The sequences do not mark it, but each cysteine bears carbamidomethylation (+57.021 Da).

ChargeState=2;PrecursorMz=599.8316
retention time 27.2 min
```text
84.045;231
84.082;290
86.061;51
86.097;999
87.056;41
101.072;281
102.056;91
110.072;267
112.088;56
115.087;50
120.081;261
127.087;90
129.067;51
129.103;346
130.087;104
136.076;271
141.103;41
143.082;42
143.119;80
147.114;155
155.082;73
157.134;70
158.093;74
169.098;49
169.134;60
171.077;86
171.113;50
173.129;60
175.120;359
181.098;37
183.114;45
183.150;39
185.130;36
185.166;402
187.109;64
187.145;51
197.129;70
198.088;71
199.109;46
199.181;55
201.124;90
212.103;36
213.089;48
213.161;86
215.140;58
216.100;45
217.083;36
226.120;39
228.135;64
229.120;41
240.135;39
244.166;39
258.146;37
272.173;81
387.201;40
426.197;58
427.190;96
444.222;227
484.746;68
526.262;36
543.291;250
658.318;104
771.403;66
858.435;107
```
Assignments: 86.097 [imm(L/I)], 185.166 [a2], 175.120 [y1], 101.072 [imm(Q)], 543.291 [y5], 84.045 [imm(Q-NH3)], 444.222 [y4], 858.435 [y8], 658.318 [y6], 213.161 [b2], 158.093 [y1-NH3], 484.746 [y9-H2O^2+], 771.403 [y7], 112.088 [imm(R-NH3)], 387.201 [y3], 526.262 [y5-NH3]
Match: LVQSLDVGPDR (prob. 0.99)
Formula: C51H87N15O18 | Cleavages seen: 8 of 10 | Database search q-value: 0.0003 | Source protein: Collagen type VI alpha 3 chain (COL6A3, A0A286XZP1) | Residues the ladder does not order: L1-V2, P9-D10

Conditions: Organisms in this study: Rattus norvegicus and Cavia porcellus. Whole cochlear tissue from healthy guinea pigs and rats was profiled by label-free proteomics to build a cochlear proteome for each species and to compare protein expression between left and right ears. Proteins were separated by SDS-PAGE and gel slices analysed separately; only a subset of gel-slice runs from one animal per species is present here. The protein sample was treated with trypsin for digestion. Fragmentation: HCD; instrument: Q Exactive.